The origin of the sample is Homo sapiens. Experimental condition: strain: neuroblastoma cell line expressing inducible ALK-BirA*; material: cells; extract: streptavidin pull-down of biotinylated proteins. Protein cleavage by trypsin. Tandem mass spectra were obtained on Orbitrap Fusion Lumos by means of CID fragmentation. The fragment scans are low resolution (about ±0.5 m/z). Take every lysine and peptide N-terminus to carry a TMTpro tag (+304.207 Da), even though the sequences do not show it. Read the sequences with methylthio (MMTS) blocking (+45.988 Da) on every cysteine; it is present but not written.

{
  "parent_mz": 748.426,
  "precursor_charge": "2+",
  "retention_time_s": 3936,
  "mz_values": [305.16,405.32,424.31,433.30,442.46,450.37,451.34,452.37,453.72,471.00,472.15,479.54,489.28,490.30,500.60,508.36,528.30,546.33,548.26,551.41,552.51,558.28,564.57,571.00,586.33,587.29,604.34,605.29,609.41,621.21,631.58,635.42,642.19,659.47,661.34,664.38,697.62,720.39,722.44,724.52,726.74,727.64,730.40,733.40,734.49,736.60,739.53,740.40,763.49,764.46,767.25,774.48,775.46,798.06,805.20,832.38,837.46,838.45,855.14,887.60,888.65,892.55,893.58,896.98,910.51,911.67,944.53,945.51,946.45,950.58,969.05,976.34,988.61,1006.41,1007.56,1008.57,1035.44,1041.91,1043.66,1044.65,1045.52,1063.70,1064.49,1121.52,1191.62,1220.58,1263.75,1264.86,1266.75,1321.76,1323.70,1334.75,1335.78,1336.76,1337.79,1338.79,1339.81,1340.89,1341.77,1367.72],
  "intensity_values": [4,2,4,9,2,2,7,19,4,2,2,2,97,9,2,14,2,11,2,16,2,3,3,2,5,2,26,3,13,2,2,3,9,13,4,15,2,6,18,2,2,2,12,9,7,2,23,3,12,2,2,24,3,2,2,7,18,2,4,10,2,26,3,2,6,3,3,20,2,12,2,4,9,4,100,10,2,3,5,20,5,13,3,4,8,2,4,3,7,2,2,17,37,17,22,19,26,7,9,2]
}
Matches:
  FVLVEN[Deamidated]GGVTR [secure, 98%]
Calculated monoisotopic mass: 1494.8367 Da
Share of listed intensity explained: 47%
Backbone bonds with an ion: 8 of 10
Source protein: Starch-binding domain-containing protein 1 (STBD1, O95210)
Species: Homo sapiens
Observed mass: 1494.837 Da
Order taken from the database: V9-T10
Ion assignments: 424.31 is a1 | 452.37 is b1 | 489.28 is y5 | 490.30 is y5 isotope | 551.41 is b2 | 552.51 is b2 isotope | 586.33 is y6-H2O | 604.34 is y6 | 605.29 is y6 isotope | 664.38 is b3 | 733.40 is y7 | 739.53 is precursor-H2O 2+ | 763.49 is b4 | 764.46 is b4 isotope | 832.38 is y8 | 892.55 is b5 | 893.58 is b5 isotope | 945.51 is y9 | 946.45 is y9 isotope | 1007.56 is b6 | 1008.57 is b6 isotope | 1044.65 is y10 | 1045.52 is y10 isotope | 1121.52 is b8 | 1321.76 is b10